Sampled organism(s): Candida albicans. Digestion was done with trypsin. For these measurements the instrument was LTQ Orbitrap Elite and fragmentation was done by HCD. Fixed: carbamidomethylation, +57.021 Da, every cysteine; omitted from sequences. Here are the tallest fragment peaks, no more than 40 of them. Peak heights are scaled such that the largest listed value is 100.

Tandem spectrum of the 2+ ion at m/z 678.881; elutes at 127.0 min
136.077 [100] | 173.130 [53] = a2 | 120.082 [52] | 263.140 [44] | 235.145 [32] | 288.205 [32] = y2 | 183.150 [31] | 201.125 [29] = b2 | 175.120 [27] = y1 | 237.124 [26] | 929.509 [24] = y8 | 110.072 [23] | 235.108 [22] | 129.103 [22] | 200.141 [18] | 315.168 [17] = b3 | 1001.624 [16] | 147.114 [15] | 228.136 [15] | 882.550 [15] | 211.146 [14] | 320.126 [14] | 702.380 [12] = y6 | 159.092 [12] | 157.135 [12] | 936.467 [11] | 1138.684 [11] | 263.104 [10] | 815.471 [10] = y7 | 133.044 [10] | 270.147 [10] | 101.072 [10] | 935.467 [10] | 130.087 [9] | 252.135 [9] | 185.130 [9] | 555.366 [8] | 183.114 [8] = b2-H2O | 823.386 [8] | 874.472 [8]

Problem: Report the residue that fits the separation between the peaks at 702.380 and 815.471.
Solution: The spacing comes out at 113.091. That corresponds to leucine or isoleucine (L/I), residue mass 113.084.

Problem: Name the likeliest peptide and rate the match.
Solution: SLNINLADLDLR
Certainty: very high, 99%
Other contenders: none in contention